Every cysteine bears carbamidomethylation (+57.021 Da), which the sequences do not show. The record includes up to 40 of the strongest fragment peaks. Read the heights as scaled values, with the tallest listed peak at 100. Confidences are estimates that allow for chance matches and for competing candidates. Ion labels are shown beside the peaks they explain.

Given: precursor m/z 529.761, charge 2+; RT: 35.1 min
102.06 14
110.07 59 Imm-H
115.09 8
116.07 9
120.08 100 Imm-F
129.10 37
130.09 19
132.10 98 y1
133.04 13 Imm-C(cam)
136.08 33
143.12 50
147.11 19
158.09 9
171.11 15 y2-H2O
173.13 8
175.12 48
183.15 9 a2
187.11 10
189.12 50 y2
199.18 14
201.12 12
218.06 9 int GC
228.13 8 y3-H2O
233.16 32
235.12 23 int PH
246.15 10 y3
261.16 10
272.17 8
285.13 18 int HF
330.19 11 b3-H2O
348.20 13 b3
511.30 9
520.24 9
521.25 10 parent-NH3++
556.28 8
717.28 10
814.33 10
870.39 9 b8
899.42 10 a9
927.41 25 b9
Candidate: LPHFTGCGGL
ID confidence: fairly high, 90%
Other contenders: none found
Modified residues: only the fixed ones
Formula: C47H71N13O13S
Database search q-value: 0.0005
Neutral mass: 1057.507 Da
Residues whose order the peaks leave open: L1-H3, F4-C7

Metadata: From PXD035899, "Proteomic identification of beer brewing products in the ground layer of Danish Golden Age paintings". The sample: material: painting ground layer (canvas). Protease: trypsin. Instrument = Q Exactive HF; fragmentation = HCD.